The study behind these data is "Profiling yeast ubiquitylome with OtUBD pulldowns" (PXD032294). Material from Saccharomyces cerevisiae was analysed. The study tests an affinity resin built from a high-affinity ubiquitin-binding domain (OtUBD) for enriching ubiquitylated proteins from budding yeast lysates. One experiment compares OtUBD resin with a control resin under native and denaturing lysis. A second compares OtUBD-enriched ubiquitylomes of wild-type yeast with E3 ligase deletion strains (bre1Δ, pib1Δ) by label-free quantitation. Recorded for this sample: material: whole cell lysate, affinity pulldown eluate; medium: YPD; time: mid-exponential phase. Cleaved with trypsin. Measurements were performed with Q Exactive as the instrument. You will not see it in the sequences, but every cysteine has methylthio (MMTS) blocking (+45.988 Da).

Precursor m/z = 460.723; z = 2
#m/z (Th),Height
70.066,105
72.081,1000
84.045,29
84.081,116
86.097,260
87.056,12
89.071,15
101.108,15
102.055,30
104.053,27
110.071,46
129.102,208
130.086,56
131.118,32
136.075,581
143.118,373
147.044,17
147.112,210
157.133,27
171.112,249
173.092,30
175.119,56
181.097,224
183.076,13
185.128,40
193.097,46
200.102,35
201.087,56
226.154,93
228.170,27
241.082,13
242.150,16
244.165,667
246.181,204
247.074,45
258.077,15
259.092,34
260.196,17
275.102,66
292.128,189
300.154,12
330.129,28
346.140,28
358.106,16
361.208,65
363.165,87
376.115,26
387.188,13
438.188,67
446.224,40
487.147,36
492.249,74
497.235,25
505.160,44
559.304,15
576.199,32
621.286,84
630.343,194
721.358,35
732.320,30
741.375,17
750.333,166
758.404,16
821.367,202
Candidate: VAEEMDVK
Match confidence: 0.99
Theoretical neutral mass: 919.4321 Da
Bonds covered: 7 of 7
Protein: Pre-mRNA-splicing factor ATP-dependent RNA helicase PRP43 (PRP43, P53131)
Protein's organism: Saccharomyces cerevisiae
Neutral mass: 919.431 Da
Stretches of unproven order: none
Assigned peaks: 147.112 -> y1+ | 246.181 -> y2+ | 361.208 -> y3+ | 492.249 -> y4+ | 621.286 -> y5+ | 750.333 -> y6+ | 821.367 -> y7+ | 171.112 -> b2+ | 300.154 -> b3+ | 129.102 -> y1-H2O+ | 130.086 -> y1-NH3+ | 228.170 -> y2-H2O+ | 732.320 -> y6-H2O+ | 143.118 -> a2+ | 173.092 -> int(AE-CO) | 183.076 -> int(AE-H2O) | 201.087 -> int(AE) | 241.082 -> int(EE-H2O) | 247.074 -> int(MD) | 259.092 -> int(EE) | 330.129 -> int(AEE) | 346.140 -> int(MDV) | 358.106 -> int(EMD-H2O) | 376.115 -> int(EMD) | 505.160 -> int(EEMD) | 72.081 -> immonium V | 84.045 -> immonium E-H2O | 84.081 -> immonium K-NH3 | 101.108 -> immonium K | 102.055 -> immonium E | 104.053 -> immonium M